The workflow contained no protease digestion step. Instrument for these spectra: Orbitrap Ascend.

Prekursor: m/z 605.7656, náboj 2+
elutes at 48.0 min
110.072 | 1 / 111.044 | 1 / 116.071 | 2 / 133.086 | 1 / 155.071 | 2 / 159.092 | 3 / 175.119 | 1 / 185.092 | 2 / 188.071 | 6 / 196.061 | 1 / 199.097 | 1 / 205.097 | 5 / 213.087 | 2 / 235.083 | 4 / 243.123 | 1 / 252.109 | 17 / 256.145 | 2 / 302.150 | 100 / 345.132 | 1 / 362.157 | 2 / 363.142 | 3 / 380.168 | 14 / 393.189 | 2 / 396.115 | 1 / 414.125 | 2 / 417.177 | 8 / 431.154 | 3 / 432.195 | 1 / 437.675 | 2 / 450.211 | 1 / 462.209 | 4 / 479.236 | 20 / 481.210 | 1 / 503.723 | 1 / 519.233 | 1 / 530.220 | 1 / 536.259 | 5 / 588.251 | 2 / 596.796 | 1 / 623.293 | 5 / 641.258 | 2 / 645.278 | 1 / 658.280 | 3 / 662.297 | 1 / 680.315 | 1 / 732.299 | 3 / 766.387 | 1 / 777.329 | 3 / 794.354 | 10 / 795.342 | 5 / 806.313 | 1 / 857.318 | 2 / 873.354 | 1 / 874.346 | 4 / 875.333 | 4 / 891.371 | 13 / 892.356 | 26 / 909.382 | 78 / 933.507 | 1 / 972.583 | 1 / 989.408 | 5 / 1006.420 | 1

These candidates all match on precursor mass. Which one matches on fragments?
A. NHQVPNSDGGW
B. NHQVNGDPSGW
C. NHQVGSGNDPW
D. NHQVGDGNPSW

Choice C (NHQVGSGNDPW). Matched b and y fragment ions: 7 for A, 7 for B, 13 for C and 8 for D.

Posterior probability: 0.99
Fragment annotation: imm H at 110.07, imm W at 159.09, internal-DP-CO at 185.09, y1 at 205.10, internal-DP at 213.09, b2-NH3 at 235.08, b2 at 252.11, y2 at 302.15, b3-H2O at 362.16, b3-NH3 at 363.14, b3 at 380.17, y3 at 417.18, b4-NH3 at 462.21, b4 at 479.24, b10++ at 503.72, b5-NH3 at 519.23, b5 at 536.26, b6 at 623.29, b7-H2O at 662.30, b7 at 680.32, y7 at 732.30, b8-NH3 at 777.33, b8 at 794.35, b9-H2O at 891.37, b9-NH3 at 892.36, b9 at 909.38, b10-NH3 at 989.41